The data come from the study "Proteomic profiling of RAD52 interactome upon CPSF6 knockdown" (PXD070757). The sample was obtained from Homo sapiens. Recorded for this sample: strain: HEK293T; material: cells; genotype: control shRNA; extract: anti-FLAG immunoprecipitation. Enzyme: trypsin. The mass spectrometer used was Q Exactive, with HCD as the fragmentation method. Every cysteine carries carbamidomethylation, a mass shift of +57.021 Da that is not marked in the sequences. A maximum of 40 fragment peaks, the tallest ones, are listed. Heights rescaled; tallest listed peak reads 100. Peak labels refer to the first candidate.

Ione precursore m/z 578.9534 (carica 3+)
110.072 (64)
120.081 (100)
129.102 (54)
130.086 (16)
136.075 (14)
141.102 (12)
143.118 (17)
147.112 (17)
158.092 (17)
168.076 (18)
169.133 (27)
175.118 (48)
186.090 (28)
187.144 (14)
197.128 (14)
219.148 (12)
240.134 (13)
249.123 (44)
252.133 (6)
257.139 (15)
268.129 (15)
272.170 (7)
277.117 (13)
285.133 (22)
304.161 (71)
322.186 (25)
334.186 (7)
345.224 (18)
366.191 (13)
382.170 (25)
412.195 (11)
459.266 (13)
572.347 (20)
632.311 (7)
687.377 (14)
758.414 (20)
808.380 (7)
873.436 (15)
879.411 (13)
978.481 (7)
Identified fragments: y1 = 175.118; y2 = 304.161; y7 = 808.380; y8 = 879.411; y9 = 978.481; b2 = 277.117; y1-NH3 = 158.092; a2 = 249.123; internal PV-CO = 169.133; internal PV = 197.128; internal HF-CO = 257.139; internal HF = 285.133; internal PVH = 334.186; immonium H = 110.072; immonium F = 120.081
Candidates, best first:
1. FEPVHFVASSSKDER | probable
Theoretical neutral mass: 1733.8373 Da
Mass error: +0.6 ppm
Intensity explained: 53%
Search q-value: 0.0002
From protein: NF-kappa-B-repressing factor (NKRF, O15226)
Precursor neutral mass: 1733.838 Da
Residues the ladder does not order: F1-E2, P3-F6, S9-D13